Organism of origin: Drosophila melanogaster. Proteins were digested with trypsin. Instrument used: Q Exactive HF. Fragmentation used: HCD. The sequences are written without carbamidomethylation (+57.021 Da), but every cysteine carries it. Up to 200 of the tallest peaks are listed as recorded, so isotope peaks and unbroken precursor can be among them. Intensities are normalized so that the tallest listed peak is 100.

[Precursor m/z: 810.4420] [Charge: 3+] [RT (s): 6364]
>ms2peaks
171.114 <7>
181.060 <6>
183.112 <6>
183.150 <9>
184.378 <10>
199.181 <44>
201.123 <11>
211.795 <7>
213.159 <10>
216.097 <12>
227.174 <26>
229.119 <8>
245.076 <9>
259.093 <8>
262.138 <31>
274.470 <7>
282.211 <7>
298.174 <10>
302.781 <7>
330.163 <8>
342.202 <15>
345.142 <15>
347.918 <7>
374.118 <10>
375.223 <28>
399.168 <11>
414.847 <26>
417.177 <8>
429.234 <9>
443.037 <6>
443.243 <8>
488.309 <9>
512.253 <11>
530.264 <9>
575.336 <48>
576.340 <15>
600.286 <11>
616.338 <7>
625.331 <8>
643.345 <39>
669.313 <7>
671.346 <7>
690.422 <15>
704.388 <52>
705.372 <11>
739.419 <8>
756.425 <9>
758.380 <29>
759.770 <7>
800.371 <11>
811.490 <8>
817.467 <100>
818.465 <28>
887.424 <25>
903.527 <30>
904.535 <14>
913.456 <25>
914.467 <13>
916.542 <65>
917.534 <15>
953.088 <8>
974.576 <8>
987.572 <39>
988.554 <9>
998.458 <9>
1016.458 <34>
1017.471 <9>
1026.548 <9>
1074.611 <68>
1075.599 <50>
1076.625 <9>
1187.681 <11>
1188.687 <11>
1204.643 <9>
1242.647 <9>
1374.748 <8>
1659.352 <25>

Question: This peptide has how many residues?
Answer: 22 residues.

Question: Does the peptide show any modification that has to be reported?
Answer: No, nothing to report.

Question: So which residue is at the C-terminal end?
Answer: Residue: lysine (K).

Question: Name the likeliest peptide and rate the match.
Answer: LLPTMSILDEELSAVIESLLDK (secure)

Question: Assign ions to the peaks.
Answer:
y2: 262.138
y3: 375.223
y4: 488.309
y5: 575.336
y6: 704.388
y7: 817.467
y8: 916.542
y9: 987.572
y10: 1074.611
y11: 1187.681
b2: 227.174
b6: 643.345
b7: 756.425
b11: 1242.647
b6-H2O: 625.331
a2: 199.181
internal-AV: 171.114
internal-SI-H2O: 183.112
internal-SI: 201.123
internal-VI: 213.159
internal-LD: 229.119
internal-DE: 245.076
internal-EE: 259.093
internal-ILD: 342.202
internal-DEE: 374.118
internal-PTMS: 417.177
internal-SILD: 429.234
internal-PTMSI: 530.264
y5 13C: 576.340
y7 13C: 818.465
y11 13C: 1188.687

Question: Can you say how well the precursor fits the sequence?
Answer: The computed m/z is 810.4414; the error is therefore +0.8 ppm.

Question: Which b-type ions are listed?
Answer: b2, b6, b7 and b11.